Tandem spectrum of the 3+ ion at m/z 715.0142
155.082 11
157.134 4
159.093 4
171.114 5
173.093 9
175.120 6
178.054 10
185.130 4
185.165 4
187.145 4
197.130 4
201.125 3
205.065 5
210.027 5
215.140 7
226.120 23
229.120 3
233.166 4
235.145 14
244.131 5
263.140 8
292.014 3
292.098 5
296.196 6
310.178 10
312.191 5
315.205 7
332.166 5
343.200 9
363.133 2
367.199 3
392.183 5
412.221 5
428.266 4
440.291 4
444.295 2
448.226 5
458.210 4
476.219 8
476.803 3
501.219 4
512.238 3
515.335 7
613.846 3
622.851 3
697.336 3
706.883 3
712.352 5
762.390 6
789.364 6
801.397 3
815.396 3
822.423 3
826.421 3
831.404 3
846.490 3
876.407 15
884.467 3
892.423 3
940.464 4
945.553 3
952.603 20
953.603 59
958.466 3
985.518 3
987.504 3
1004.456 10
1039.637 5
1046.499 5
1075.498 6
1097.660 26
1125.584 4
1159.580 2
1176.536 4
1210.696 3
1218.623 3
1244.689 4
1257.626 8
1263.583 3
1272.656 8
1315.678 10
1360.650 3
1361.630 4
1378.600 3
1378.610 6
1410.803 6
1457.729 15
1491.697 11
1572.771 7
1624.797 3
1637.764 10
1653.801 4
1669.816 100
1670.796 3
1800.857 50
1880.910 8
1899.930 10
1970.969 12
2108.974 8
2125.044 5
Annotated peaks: b2-H2O 155.082; b2 173.093; b3-H2O 226.120; b3 244.131; y2 310.178; a4 315.205; b4 343.200; y4 512.238; y6 712.352; y15-NH3^2+ 892.423; y8 940.464; y9 1125.584; y10 1272.656; y12 1457.729; y13 1572.771; y14 1669.816; y15 1800.857; y16 1899.930; y17 1970.969
Interpretation: ATAVMPDGQFK(+57.02)DISLSDYK
Confidence: moderate
Observed mass: 2142.021 Da

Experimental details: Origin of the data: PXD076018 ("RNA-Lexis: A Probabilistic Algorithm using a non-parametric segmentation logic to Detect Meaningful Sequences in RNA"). The sample under study is from Homo sapiens. The sample was digested using trypsin. Instrument of acquisition: Orbitrap Exploris 480. Peaks come from MaxQuant's processed lists, in which most multiply charged fragments are given as 1+.